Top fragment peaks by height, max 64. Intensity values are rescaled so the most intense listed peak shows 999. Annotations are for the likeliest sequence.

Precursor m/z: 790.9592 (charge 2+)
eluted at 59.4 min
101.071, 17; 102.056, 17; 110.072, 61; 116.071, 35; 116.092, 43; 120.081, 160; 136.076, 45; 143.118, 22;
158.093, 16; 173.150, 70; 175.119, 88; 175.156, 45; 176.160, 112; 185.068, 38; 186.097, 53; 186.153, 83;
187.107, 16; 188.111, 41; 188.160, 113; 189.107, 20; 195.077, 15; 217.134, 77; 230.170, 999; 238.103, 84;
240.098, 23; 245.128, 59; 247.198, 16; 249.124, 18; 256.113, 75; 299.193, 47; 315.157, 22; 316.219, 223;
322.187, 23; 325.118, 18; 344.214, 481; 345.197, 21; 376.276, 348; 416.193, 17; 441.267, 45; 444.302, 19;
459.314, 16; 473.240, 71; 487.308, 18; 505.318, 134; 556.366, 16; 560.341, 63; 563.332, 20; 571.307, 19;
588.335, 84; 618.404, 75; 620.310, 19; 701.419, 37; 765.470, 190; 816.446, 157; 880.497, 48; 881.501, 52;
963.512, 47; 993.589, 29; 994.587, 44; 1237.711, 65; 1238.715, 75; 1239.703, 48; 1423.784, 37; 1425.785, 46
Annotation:
y1 376.276
y2 505.318
y3 618.404
y4 765.470
y5 880.497
y6 993.589
y8 1237.711
b1 344.214
b2 441.267
b3 588.335
b4 701.419
b5 816.446
b6 963.512
y2-H2O 487.308
b3-NH3 571.307
a1 316.219
a3 560.341
internal PF-CO 217.134
internal PF 245.128
internal PFLD 473.240
internal PFLDF 620.310
imm(F) 120.081
tag ion 230.170
y5 isotope 881.501
y8 isotope 1238.715
Peptide call: (+229.16)-NPFLDFLQ(+0.98)K(+229.16)
Conf.: firm
Close rivals: none close
Mods: a TMT 6/10/11-plex tag on the N-terminus, deamidation on Q8 and a TMT 6/10/11-plex tag on K9 | Theoretical neutral mass: 1579.9016 Da | Matched intensity: 70% | Bond coverage: 8 of 8 | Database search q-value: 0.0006 | Protein: AMP deaminase 1 (Ampd1, Q3V1D3) | Organism: Mus musculus | Neutral mass: 1579.904 Da

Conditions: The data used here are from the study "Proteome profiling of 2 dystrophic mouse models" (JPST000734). Biological source: Mus musculus. Peptides were generated by digestion with trypsin. The fragmentation method was HCD, and the measurements were made on Q Exactive.